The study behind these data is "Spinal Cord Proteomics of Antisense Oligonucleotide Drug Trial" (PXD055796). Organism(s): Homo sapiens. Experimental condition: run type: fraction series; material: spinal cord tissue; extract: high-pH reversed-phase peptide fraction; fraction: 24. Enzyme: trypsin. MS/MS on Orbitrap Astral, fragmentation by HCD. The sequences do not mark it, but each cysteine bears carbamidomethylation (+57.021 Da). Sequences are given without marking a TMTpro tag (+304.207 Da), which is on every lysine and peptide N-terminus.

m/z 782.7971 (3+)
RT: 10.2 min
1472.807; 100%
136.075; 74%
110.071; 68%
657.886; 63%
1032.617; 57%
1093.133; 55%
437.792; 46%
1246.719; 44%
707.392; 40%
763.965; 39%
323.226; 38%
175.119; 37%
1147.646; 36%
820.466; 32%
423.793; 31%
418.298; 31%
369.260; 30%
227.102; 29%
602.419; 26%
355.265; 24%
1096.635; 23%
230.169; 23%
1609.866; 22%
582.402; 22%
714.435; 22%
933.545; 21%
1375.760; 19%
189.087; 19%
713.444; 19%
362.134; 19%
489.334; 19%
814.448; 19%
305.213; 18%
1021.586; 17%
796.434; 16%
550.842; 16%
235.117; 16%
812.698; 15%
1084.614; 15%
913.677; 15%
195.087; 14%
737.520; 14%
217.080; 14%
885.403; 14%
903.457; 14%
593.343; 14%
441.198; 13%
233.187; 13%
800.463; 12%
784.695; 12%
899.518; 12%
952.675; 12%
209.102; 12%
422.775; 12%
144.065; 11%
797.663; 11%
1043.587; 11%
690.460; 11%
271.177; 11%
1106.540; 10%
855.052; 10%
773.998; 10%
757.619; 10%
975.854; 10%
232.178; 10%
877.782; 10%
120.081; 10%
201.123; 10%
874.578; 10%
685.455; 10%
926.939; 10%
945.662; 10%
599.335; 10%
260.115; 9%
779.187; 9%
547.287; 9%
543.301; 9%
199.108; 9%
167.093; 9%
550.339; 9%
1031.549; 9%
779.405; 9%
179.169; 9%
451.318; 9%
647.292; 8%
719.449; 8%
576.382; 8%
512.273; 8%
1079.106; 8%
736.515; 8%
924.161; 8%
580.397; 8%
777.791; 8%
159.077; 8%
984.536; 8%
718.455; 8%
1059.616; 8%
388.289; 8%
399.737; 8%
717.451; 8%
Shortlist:
* KHPEVDVLINFASLR (confident, 99%)
Calculated mass: 2345.3716 Da
Precursor error: -0.9 ppm
Share of listed intensity explained: 46%
Cleavages seen: 11 of 14
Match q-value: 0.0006
Source protein: ATP-citrate synthase (ACLY, P53396)
Position in protein: 562-576
Species: Homo sapiens
Stretches of unproven order: F11-L14
Peak annotations: 110.071 imm H | 120.081 imm F | 159.077 AS internal | 175.119 y1 | 199.108 PE-CO internal | 201.123 SL internal | 227.102 PE internal | 235.117 HP internal | 271.177 y2-NH3 | 305.213 intact tag | 369.260 b1++ | 437.792 b2++ | 441.198 PEVD internal | 550.842 b4++ | 593.343 y5 | 657.886 b6++ | 707.392 y6 | 737.520 b1 | 763.965 b8++ | 796.434 y14-H2O++ | 820.466 y7 | 874.578 b2 | 933.545 y8 | 1021.586 b13-NH3++ | 1032.617 y9 | 1147.646 y10 | 1246.719 y11 | 1375.760 y12 | 1472.807 y13 | 1609.866 y14